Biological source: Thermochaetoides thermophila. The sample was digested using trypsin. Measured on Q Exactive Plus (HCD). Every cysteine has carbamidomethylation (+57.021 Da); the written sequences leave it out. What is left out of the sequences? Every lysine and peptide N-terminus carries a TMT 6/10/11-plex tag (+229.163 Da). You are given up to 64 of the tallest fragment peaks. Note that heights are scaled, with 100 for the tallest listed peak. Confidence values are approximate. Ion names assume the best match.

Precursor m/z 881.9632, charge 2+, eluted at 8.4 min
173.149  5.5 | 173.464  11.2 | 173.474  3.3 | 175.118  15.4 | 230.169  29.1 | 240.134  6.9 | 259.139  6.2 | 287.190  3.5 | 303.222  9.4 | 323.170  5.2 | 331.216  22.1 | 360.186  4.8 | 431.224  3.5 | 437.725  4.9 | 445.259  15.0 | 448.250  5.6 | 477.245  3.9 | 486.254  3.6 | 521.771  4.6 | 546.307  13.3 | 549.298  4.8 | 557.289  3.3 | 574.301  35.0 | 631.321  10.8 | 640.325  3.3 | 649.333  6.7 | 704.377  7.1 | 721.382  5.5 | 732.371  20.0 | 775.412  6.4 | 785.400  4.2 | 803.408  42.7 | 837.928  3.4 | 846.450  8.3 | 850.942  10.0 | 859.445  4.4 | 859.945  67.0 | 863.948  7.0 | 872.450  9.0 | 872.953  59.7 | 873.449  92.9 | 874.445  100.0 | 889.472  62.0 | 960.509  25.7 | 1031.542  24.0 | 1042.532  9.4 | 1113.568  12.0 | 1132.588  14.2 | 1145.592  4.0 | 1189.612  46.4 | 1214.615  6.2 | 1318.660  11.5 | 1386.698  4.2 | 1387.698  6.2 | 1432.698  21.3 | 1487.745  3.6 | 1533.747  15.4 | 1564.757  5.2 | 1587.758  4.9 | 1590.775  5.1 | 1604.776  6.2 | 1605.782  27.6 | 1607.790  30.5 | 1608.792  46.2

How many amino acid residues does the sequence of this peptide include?
Peptide length = 16 residues.

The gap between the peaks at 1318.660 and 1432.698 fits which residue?
A difference of 114.038 is observed; it matches asparagine (N), residue mass 114.043.

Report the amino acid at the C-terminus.
R, that is, arginine.

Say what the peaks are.
* 175.118 = y1
* 230.169 = tag ion
* 240.134 = int AAP
* 259.139 = y2-NH3
* 303.222 = a1
* 331.216 = b1
* 360.186 = y3-NH3
* 431.224 = y4-NH3
* 445.259 = b2
* 448.250 = y4
* 546.307 = a3
* 549.298 = y5
* 574.301 = b3
* 631.321 = b4
* 704.377 = a5
* 721.382 = y7
* 732.371 = b5
* 775.412 = a6
* 785.400 = b6-H2O
* 803.408 = b6
* 846.450 = a7
* 872.450 = y9-NH3
* 872.953 = prec-H2O^2
* 873.449 = prec-NH3^2
* 874.445 = b7
* 889.472 = y9
* 960.509 = y10
* 1031.542 = y11
* 1042.532 = b9
* 1113.568 = b10
* 1132.588 = y12
* 1189.612 = y13
* 1214.615 = b11
* 1318.660 = y14
* 1386.698 = b13
* 1387.698 = b13 M+1
* 1432.698 = y15
* 1487.745 = b14

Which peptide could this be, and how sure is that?
TNEGTAAPAATTATTR
Match probability: 0.90
Could also be: n/a

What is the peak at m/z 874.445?
The peak at m/z 874.445 belongs to b7, i.e. the first 7 residues (TNEGTAA), charge 1+.

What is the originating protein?
tRNA pseudouridine(55) synthase (CTHT_0062270, G0SE35, Chaetomium thermophilum), residues 273 to 288.